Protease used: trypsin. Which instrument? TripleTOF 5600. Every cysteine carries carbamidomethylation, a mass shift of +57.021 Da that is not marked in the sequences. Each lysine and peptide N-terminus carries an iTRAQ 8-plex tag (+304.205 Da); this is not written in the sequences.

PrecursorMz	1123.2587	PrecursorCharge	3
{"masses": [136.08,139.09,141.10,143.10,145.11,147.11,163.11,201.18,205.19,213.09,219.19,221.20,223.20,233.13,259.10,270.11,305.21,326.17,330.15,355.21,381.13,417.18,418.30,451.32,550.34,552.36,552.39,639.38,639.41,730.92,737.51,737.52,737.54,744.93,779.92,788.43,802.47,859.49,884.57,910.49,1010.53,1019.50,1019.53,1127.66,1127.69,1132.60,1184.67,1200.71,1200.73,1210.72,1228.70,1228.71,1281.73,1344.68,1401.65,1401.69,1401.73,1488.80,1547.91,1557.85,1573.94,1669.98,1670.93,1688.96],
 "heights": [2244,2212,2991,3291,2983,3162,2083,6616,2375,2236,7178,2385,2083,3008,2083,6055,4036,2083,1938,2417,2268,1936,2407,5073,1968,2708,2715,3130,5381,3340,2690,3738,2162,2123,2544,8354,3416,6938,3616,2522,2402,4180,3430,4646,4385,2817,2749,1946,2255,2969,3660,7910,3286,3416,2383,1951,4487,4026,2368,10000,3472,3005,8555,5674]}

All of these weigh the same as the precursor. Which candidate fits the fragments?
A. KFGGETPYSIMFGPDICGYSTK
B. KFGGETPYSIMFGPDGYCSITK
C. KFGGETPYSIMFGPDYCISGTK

A

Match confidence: 0.99
Explained peaks:
y1 451.32
y2 552.36
y4 802.47
y5 859.49
y6 1019.50
y7 1132.60
y9 1344.68
y10 1401.69
b1 737.51
b2 884.57
b5 1127.66
b6 1228.71
b8 1488.80
b8^2 744.93
b9^2 788.43
b10 1688.96
b11^2 910.49
b6-18 1210.72
b9-18 1557.85
b9-17^2 779.92
b10-18 1670.93
a6 1200.71
PDI internal 326.17
imm. Y 136.08
intact tag 305.21